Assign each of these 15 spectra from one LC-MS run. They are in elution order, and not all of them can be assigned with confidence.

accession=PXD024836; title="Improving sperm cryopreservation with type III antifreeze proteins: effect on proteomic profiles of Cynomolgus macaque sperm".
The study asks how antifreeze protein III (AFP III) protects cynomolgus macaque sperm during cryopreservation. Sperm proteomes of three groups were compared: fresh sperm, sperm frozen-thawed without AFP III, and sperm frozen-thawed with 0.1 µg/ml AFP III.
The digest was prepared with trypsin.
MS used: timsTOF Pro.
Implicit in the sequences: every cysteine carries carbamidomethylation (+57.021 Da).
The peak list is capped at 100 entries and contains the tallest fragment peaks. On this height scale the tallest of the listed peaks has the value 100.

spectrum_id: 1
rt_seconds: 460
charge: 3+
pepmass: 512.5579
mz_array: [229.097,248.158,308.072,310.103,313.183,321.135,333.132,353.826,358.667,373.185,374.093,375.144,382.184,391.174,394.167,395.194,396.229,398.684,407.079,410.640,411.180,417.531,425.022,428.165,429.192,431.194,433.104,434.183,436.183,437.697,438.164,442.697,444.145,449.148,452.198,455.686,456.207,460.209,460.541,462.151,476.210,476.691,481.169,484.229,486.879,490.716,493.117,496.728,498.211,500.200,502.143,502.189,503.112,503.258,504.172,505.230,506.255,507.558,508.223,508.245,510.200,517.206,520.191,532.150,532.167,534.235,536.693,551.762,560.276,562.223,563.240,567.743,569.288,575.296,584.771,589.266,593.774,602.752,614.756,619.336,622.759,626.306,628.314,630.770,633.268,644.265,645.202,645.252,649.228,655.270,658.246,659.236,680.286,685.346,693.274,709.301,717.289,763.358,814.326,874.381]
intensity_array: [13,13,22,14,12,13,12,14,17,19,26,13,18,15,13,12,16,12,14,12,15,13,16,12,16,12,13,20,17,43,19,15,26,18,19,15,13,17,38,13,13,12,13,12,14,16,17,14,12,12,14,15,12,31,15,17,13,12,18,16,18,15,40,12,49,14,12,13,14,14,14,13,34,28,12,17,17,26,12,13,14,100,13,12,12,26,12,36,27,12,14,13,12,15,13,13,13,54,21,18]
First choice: GET[Dehydrated]M[Oxidation]DLQHGSSFTK [tentative, 50%]; or GE[Dehydrated]TM[Oxidation]DLQHGSSFTK [doubtful, 25%]; or GETM[Oxidation]D[Dehydrated]LQHGSSFTK [doubtful, 10%]
Measured neutral mass: 1534.652 Da
Peak identities (top candidate): 248.16: y2 | 569.29: y5 | 626.31: y6 | 763.36: y7 | 382.18: y7(2+) | 560.28: y10(2+) | 532.17: b5 | 645.25: b6 | 455.69: b8(2+) | 373.19: y7-18(2+) | 437.70: y8-17(2+) | 551.76: y10-17(2+) | 562.22: b11-18(2+) | 504.17: a5

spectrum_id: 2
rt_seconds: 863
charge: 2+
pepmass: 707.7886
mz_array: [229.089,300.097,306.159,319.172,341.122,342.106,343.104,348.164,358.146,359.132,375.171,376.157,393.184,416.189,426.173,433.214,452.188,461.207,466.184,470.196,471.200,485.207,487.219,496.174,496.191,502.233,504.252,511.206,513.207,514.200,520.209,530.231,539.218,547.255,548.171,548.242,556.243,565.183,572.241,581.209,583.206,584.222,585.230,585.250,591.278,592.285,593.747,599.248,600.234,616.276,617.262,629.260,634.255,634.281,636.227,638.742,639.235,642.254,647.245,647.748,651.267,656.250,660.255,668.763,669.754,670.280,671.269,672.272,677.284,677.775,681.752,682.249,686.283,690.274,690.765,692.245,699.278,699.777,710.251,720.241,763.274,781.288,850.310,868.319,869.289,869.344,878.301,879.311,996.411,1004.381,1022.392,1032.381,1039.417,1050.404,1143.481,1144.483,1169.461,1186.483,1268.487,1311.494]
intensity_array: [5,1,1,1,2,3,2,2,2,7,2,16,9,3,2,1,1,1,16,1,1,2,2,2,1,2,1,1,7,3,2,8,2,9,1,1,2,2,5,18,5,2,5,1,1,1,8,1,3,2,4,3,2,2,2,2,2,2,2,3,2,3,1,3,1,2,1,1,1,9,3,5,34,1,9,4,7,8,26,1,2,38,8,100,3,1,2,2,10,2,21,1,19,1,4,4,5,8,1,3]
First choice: NNFK[Carbamyl]SAEDCMR [fairly confident, 90%]
Measured neutral mass: 1413.563 Da
Residues the ladder does not order: M10-R11
Peak identities: 306.16: y2 | 466.18: y3 | 581.21: y4 | 710.25: y5 | 781.29: y6 | 868.32: y7 | 1039.42: y8 | 520.21: y8(2+) | 1186.48: y9 | 593.75: y9(2+) | 229.09: b2 | 376.16: b3 | 547.26: b4 | 634.28: b5 | 692.25: y5-18 | 763.27: y6-18 | 850.31: y7-18 | 1022.39: y8-17 | 511.21: y8-18(2+) | 1169.46: y9-17 | 585.23: y9-17(2+) | 642.25: y10-17(2+) | 358.15: b3-18 | 359.13: b3-17 | 530.23: b4-17 | 616.28: b5-18 | 617.26: b5-17 | 348.16: a3 | 699.28: prec-17(2+) | 319.17: int(FK[Carbamyl]) | 433.21: int(NFK[Carbamyl]) | 699.78: prec-17(2+) 13C

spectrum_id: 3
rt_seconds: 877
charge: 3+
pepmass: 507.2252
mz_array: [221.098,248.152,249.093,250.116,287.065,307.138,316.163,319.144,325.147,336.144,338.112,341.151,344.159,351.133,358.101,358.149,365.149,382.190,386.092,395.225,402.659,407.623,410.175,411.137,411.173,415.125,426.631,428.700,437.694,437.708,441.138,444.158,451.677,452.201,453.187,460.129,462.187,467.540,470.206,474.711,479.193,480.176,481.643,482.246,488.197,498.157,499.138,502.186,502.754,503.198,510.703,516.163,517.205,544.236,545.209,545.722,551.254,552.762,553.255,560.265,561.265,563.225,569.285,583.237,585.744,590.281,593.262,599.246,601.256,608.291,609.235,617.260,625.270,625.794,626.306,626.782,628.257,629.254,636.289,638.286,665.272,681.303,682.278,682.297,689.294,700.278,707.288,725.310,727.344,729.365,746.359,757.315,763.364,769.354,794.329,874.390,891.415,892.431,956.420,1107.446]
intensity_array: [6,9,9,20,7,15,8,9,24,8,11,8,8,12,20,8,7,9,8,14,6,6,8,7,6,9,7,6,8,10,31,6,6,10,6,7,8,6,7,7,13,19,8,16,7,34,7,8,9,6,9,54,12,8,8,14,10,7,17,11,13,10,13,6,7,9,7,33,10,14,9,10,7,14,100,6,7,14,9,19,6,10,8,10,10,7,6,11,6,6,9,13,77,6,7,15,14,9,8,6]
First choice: GET[Dehydrated]MDLQHGSSFTK [tentative, 55%]; or GE[Dehydrated]TMDLQHGSSFTK [doubtful, 30%]
Measured neutral mass: 1518.654 Da
Peak identities (top candidate): 248.15: y2 | 395.23: y3 | 482.25: y4 | 569.29: y5 | 626.31: y6 | 763.36: y7 | 382.19: y7(2+) | 891.42: y8 | 502.75: y9(2+) | 560.27: y10(2+) | 625.79: y11(2+) | 516.16: b5 | 629.25: b6 | 757.32: b7 | 563.23: b11(2+) | 608.29: y6-18 | 874.39: y8-17 | 437.71: y8-17(2+) | 551.25: y10-18(2+) | 498.16: b5-18 | 510.70: b10-18(2+) | 1107.45: b11-18 | 628.26: b12-17(2+) | 601.26: a6 | 410.18: int(QHGS)

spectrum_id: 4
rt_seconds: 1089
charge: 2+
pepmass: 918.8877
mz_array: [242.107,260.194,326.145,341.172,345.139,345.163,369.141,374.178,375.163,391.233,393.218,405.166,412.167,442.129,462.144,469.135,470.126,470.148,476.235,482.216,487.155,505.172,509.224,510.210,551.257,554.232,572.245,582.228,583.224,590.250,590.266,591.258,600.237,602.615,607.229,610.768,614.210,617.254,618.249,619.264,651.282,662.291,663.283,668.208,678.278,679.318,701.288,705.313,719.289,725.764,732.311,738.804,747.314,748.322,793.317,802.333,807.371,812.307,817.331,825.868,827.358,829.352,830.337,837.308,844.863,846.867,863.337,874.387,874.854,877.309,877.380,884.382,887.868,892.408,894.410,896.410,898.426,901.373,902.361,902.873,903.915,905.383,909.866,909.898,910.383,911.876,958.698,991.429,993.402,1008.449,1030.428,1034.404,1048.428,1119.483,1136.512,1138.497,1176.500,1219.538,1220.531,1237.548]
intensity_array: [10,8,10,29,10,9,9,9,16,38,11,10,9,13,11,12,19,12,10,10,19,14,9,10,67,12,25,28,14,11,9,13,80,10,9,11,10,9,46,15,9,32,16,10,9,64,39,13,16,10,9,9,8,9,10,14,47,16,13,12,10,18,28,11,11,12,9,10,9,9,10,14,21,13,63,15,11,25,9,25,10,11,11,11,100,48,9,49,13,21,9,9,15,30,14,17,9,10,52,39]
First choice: GEGT[Dehydrated]CITQNSQQCMLK [tentative, 40%]; or GE[Dehydrated]GTCITQNSQQCMLK [doubtful, 5%]; or GEGTCIT[Dehydrated]QNSQQCMLK [doubtful, 5%]
Measured neutral mass: 1835.761 Da
Peak identities (top candidate): 260.19: y2 | 391.23: y3 | 551.26: y4 | 679.32: y5 | 807.37: y6 | 894.41: y7 | 1008.45: y8 | 1136.51: y9 | 1237.55: y10 | 825.87: y14(2+) | 487.16: b5 | 600.24: b6 | 701.29: b7 | 829.35: b8 | 1030.43: b10 | 662.29: y5-17 | 877.38: y7-17 | 991.43: y8-17 | 1119.48: y9-17 | 1219.54: y10-18 | 1220.53: y10-17 | 610.77: y10-17(2+) | 747.31: y12-17(2+) | 582.23: b6-18 | 812.31: b8-17 | 572.25: a6 | 909.90: prec-18(2+) | 910.38: prec-17(2+) | 375.16: int(CIT)

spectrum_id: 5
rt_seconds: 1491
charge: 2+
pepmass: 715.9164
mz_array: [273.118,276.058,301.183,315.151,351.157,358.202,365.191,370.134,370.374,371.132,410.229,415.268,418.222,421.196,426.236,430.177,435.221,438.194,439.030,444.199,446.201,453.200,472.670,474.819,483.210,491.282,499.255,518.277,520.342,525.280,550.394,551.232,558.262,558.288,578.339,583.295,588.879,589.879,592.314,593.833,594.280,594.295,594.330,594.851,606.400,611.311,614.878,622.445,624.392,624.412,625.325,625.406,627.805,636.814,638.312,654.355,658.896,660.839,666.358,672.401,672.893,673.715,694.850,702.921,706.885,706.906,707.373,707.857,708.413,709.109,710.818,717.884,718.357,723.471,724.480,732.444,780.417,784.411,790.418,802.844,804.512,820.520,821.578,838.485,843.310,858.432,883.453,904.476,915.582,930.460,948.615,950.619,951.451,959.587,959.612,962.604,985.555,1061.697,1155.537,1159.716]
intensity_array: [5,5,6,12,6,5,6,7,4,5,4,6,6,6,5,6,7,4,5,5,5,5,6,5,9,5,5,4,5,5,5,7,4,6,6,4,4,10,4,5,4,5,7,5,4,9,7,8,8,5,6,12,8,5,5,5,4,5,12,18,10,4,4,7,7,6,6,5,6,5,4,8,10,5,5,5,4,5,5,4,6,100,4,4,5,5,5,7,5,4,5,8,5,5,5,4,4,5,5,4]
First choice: NASN[Ammonia-loss]LKPVPLIGPK [leaning, 70%]
Measured neutral mass: 1429.818 Da
Peak identities: 301.18: y3 | 624.41: y6 | 723.47: y7 | 820.52: y8 | 948.62: y9 | 474.82: y9(2+) | 1061.70: y10 | 658.90: y13(2+) | 273.12: b3 | 370.13: b4 | 483.21: b5 | 611.31: b6 | 904.48: b9 | 594.33: b12(2+) | 594.30: b6-17 | 790.42: b8-17 | 706.91: prec-18(2+) | 520.34: int(PVPLI)

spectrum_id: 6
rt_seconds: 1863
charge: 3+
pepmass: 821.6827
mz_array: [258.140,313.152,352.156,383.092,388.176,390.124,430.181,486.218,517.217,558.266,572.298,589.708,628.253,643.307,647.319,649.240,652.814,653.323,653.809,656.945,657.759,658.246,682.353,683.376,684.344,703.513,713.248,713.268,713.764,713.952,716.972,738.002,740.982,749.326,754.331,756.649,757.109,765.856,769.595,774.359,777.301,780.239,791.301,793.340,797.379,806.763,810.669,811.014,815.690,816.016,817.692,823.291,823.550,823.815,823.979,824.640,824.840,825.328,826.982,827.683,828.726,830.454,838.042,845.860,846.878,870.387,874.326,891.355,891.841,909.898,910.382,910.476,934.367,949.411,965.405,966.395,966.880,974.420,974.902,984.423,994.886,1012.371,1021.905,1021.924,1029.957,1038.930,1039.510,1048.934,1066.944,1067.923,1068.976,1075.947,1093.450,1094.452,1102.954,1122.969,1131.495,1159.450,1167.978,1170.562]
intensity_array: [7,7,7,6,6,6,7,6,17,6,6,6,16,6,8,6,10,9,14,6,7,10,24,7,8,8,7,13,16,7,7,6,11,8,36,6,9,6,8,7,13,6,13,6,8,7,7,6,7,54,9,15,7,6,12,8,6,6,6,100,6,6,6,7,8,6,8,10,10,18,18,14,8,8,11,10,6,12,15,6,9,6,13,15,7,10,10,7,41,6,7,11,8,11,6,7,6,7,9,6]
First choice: SDKGEE[Dehydrated]QCQDHQELDFISGMK [tentative, 60%]; or SDKGEEQCQD[Dehydrated]HQELDFISGMK [doubtful, 15%]; or SDKGE[Dehydrated]EQCQDHQELDFISGMK [doubtful, 5%]
Measured neutral mass: 2462.026 Da
Peak identities (top candidate): 682.35: y6 | 797.38: y7 | 910.48: y8 | 1039.51: y9 | 652.81: y11(2+) | 774.36: y13(2+) | 1066.94: y18(2+) | 754.33: y19(3+) | 388.18: b4 | 517.22: b5 | 628.25: b6 | 1159.45: b10 | 777.30: b13(2+) | 891.36: b15(2+) | 1093.45: b19(2+) | 765.86: y13-17(2+) | 845.86: y14-17(2+) | 909.90: y15-17(2+) | 965.41: y16-17(2+) | 313.15: b3-18 | 824.84: b14-18(2+) | 825.33: b14-17(2+) | 815.69: prec-18(3+) | 816.02: prec-17(3+) | 486.22: int(QELD)

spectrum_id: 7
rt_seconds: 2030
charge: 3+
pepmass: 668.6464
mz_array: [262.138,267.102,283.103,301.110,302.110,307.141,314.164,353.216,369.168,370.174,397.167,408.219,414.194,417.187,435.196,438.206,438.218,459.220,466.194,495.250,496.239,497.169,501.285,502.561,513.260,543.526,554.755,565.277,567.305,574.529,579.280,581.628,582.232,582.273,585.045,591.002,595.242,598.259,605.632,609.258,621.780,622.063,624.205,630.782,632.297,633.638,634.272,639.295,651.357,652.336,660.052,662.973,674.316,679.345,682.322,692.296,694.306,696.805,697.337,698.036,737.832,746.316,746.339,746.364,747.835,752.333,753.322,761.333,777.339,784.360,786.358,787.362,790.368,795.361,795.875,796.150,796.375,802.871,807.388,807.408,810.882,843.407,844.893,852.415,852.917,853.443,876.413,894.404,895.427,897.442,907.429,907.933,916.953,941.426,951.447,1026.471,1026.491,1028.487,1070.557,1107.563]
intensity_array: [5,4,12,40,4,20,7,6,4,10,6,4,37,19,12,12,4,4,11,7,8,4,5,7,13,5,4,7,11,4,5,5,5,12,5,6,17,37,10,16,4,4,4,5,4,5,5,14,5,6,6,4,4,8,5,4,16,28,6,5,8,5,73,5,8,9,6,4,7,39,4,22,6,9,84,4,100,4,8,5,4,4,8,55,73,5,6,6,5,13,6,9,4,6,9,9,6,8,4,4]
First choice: N[Deamidated]GQLVVDNHEISVYQCK [fairly confident, 95%]
Measured neutral mass: 2002.917 Da
Residues the ladder does not order: N1-Q3, C16-K17
Peak identities: 307.14: y2 | 435.20: y3 | 598.26: y4 | 697.34: y5 | 784.36: y6 | 897.44: y7 | 1026.49: y8 | 582.27: y9(2+) | 639.30: y10(2+) | 696.81: y11(2+) | 746.34: y12(2+) | 795.88: y13(2+) | 852.42: y14(2+) | 301.11: b3 | 414.19: b4 | 513.26: b5 | 417.19: y3-18 | 630.78: y10-17(2+) | 737.83: y12-17(2+) | 787.36: y13-17(2+) | 843.41: y14-18(2+) | 907.43: y15-18(2+) | 907.93: y15-17(2+) | 283.10: b3-18 | 397.17: b4-17 | 495.25: b5-18 | 496.24: b5-17 | 662.97: prec-17(3+) | 796.38: y13(2+) 13C | 852.92: y14(2+) 13C

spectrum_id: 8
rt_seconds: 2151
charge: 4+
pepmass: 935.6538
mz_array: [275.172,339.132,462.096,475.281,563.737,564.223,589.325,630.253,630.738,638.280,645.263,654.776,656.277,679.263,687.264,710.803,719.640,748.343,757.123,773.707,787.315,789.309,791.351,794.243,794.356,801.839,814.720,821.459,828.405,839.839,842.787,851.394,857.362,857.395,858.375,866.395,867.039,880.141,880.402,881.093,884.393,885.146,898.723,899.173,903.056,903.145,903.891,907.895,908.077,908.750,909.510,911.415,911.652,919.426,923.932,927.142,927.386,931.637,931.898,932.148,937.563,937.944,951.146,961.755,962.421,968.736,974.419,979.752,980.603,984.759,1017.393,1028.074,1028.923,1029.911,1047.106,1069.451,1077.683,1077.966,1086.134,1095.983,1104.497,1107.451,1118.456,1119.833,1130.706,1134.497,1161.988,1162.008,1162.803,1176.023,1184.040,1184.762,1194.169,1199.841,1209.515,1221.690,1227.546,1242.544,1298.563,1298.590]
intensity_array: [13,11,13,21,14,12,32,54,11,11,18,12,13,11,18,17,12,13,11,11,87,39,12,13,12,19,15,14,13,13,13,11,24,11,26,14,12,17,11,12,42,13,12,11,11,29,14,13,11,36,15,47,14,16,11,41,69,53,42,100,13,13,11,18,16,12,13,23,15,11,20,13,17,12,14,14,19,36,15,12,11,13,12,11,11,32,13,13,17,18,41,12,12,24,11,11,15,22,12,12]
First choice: CIHSSAMPQNYQDSLGHEVIVNNQCS[Phospho]TNSLQK [leaning, 70%]; or CIHSSAMPQNYQDSLGHEVIVNNQCST[Phospho]NSLQK [doubtful, 25%]
Measured neutral mass: 3738.586 Da
Peak identities (top candidate): 275.17: y2 | 475.28: y4 | 589.33: y5 | 857.36: y7 | 1017.39: y8 | 630.25: y10(2+) | 687.26: y11(2+) | 1104.50: y19(2+) | 1162.01: y20(2+) | 656.28: b6 | 787.32: b7 | 563.74: b10(2+) | 645.26: b11(2+) | 1077.97: b19(2+) | 1134.50: b20(2+) | 1184.04: b21(2+) | 961.76: b25(3+) | 919.43: y8-98 | 564.22: y9-18(2+) | 1095.98: y19-17(2+) | 1298.59: y22-18(2+) | 638.28: b6-18 | 1069.45: b19-17(2+)

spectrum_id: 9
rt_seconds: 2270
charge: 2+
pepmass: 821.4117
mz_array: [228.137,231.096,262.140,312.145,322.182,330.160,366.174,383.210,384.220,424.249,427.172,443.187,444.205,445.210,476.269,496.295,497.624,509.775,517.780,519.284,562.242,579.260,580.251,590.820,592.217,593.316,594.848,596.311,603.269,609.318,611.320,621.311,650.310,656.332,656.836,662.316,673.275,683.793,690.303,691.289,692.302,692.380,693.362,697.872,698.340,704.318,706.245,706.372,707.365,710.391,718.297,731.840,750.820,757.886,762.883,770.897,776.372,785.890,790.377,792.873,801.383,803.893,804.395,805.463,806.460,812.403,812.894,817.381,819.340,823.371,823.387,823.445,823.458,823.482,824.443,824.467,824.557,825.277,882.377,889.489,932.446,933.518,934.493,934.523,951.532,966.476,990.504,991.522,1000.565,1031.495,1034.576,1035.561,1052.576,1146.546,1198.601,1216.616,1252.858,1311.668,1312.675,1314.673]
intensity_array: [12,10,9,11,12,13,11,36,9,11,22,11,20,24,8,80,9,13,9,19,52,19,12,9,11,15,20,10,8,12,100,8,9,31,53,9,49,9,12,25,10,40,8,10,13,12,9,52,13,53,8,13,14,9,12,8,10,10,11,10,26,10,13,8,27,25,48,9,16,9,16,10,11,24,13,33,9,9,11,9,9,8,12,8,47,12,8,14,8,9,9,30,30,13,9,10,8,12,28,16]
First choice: no peptide assigned
Measured neutral mass: 1640.809 Da

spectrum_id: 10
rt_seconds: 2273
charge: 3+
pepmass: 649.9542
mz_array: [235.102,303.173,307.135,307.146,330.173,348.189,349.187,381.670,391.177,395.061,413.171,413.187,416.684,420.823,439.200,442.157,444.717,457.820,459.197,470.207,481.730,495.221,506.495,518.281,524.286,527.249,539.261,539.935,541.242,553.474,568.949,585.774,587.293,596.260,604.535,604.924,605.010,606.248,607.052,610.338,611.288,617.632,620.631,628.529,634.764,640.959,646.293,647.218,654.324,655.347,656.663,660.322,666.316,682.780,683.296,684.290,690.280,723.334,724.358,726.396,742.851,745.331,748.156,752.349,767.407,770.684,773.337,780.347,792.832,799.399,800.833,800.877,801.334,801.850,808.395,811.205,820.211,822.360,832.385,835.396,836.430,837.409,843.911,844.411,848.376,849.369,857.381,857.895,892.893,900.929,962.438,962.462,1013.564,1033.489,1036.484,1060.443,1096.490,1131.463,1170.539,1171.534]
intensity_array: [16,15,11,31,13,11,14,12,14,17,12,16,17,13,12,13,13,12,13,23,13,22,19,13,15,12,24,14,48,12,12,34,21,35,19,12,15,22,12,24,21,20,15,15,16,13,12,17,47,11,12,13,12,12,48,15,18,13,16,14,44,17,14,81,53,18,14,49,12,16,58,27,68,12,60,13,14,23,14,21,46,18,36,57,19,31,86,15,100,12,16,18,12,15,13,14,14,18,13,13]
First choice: YALGFQHALS[Phospho]PSTSTCK [confident, 98%]
Measured neutral mass: 1946.841 Da
Residues the ladder does not order: G4-Q6, L9-S10, S14-T15, C16-K17
Peak identities: 307.15: y2 | 495.22: y4 | 596.26: y5 | 683.30: y6 | 780.35: y7 | 1060.44: y9 | 1131.46: y10 | 634.76: y11(2+) | 800.83: y14(2+) | 857.38: y15(2+) | 892.89: y16(2+) | 235.10: b2 | 348.19: b3 | 444.72: b8(2+) | 381.67: y7-18(2+) | 849.37: y8-98 | 962.46: y9-98 | 481.73: y9-98(2+) | 1033.49: y10-98 | 1170.54: y11-98 | 585.77: y11-98(2+) | 690.28: y12-17(2+) | 723.33: y13-98(2+) | 808.40: y15-98(2+) | 848.38: y15-18(2+) | 843.91: y16-98(2+) | 330.17: b3-18 | 799.40: b7-18 | 413.19: int(FQH) | 470.21: int(GFQH) | 801.33: y14(2+) 13C | 844.41: y16-98(2+) 13C | 1171.53: y11-98 13C

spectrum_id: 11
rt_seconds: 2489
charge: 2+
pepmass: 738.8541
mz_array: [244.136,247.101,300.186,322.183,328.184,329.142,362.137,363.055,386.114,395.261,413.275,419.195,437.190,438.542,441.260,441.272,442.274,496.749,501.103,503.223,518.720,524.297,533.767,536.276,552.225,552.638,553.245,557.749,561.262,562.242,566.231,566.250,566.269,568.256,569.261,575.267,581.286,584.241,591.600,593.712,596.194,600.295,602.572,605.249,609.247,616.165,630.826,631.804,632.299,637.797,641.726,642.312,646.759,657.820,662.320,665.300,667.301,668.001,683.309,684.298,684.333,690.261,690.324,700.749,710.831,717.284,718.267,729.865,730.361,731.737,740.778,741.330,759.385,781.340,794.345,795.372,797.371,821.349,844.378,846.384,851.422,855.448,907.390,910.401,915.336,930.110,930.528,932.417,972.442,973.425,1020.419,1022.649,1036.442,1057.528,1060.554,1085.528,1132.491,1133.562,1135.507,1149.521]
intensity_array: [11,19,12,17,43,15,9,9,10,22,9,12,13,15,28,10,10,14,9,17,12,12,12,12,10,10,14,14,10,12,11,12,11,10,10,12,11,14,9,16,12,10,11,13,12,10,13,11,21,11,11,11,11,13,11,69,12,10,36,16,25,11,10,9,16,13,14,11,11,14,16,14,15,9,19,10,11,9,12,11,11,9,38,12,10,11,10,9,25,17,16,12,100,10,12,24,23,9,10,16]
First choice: no peptide assigned
Measured neutral mass: 1475.694 Da

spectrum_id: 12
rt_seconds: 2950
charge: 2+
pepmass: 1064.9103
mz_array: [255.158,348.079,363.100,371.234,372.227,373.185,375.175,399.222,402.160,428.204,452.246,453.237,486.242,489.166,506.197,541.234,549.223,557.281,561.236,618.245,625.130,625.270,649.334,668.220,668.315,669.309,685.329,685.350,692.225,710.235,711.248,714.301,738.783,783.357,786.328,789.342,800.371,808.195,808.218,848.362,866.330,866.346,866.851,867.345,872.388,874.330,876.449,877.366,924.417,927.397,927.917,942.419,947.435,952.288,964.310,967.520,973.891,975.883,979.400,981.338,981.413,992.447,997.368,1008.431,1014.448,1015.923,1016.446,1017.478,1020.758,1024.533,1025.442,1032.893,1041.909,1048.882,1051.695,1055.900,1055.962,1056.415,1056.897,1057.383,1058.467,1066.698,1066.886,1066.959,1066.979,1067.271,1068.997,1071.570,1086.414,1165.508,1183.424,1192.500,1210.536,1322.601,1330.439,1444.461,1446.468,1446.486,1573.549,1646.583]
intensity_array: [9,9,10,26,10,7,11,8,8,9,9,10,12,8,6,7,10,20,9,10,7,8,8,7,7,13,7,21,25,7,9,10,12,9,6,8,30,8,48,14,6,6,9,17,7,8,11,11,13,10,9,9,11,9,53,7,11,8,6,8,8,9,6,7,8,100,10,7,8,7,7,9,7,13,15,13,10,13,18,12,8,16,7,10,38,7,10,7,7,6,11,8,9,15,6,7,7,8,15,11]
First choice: unassigned
Measured neutral mass: 2127.806 Da

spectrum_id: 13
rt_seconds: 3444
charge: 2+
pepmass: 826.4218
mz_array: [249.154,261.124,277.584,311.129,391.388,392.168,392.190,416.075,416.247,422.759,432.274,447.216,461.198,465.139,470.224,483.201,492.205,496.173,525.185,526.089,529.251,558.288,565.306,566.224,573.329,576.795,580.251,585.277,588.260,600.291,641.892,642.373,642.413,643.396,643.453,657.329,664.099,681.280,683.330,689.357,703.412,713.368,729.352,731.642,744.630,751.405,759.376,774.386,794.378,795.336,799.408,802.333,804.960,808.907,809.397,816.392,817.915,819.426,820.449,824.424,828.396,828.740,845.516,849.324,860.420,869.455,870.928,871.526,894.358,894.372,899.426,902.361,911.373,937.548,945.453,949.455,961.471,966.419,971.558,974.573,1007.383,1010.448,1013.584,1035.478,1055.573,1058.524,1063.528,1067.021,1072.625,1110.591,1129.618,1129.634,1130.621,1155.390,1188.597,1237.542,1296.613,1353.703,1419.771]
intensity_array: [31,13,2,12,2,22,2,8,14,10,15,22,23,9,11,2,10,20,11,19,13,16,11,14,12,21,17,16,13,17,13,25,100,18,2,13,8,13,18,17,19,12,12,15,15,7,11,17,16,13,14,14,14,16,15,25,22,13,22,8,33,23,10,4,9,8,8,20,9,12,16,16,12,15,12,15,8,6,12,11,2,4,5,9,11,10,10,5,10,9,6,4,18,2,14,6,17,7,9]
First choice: YLDMGTTQ[Deamidated]VPLATLK [tentative, 55%]
Measured neutral mass: 1650.829 Da
Peak identities: 432.27: y4 | 642.41: y6 | 971.56: y9 | 1072.63: y10 | 1129.63: y11 | 580.25: b5 | 681.28: b6 | 911.37: b8 | 1010.45: b9 | 1055.57: y10-17 | 894.36: b8-17 | 249.15: a2 | 817.92: prec-17(2+)

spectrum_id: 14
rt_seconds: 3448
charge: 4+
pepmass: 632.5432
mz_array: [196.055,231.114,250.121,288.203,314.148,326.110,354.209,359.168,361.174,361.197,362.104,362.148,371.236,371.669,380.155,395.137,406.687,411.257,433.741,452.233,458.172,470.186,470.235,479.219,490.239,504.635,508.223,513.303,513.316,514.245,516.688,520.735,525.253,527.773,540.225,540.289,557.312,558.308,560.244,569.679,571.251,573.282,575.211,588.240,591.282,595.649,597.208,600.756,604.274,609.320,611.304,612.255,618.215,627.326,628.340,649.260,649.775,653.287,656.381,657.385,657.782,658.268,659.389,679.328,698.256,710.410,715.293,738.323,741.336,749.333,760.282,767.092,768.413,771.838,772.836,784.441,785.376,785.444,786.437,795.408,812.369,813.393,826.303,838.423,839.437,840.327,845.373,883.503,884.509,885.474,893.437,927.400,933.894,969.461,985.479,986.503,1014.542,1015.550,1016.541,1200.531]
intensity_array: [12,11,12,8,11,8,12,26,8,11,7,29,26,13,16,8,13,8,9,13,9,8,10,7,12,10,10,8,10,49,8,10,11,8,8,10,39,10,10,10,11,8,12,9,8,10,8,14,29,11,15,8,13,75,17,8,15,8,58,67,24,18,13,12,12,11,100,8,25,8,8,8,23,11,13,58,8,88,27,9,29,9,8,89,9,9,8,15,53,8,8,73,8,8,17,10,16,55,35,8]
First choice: IPSITDPNFIN[Deamidated]NCLDAHNEWR [tentative, 55%]; or IPSITDPNFINN[Deamidated]CLDAHNEWR [tentative, 40%]
Measured neutral mass: 2526.144 Da
Peak identities (top candidate): 361.20: y2 | 490.24: y3 | 604.27: y4 | 741.34: y5 | 812.37: y6 | 406.69: y6(2+) | 927.40: y7 | 520.74: y8(2+) | 1200.53: y9 | 600.76: y9(2+) | 657.78: y10(2+) | 715.29: y11(2+) | 771.84: y12(2+) | 845.37: y13(2+) | 411.26: b4 | 627.33: b6 | 838.42: b8 | 985.48: b9 | 649.26: y10-17(2+) | 609.32: b6-18 | 359.17: int(PNF) | 514.25: int(PSITD)

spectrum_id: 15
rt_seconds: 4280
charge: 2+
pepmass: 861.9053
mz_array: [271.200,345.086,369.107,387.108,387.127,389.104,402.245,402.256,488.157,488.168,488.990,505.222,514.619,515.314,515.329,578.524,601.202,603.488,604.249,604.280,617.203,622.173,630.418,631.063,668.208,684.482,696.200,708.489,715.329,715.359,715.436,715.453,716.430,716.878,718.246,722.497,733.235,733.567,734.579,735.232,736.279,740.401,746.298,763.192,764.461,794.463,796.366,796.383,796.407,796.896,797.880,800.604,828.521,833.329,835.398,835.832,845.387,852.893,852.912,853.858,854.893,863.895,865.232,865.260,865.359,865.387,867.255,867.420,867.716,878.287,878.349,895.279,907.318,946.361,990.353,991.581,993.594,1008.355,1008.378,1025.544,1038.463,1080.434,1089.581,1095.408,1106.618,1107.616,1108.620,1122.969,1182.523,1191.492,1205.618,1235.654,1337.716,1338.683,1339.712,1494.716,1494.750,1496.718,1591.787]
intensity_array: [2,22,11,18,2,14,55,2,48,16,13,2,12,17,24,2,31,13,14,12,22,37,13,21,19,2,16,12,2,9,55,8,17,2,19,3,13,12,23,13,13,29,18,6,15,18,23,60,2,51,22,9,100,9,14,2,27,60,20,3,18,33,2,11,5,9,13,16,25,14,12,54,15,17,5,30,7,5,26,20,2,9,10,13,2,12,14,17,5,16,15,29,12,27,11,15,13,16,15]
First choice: no reliable match
Measured neutral mass: 1721.796 Da